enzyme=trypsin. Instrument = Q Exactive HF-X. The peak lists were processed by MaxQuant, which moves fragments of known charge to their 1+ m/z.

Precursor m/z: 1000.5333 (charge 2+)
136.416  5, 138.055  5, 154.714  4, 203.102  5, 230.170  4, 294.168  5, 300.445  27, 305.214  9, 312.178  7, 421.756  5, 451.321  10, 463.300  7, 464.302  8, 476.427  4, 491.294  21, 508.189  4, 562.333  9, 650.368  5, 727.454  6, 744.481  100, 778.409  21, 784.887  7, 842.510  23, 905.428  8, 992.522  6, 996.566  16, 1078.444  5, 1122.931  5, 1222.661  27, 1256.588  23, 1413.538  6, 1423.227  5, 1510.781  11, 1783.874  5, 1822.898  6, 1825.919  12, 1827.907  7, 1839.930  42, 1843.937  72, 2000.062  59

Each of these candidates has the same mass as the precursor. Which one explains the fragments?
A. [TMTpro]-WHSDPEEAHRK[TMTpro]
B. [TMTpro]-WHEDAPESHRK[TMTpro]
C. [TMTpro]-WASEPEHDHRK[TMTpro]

C, [TMTpro]-WASEPEHDHRK[TMTpro]. Matched fragment ions of the b and y series: 4 for A, 4 for B and 8 for C.

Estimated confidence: 99%
Annotation:
- 305.214: tag ion
- 451.321: y1
- 463.300: a1
- 491.294: b1
- 562.333: b2
- 727.454: y3-NH3
- 744.481: y3
- 778.409: b4
- 996.566: y5
- 1222.661: y7
- 1256.588: b8
- 2000.062: p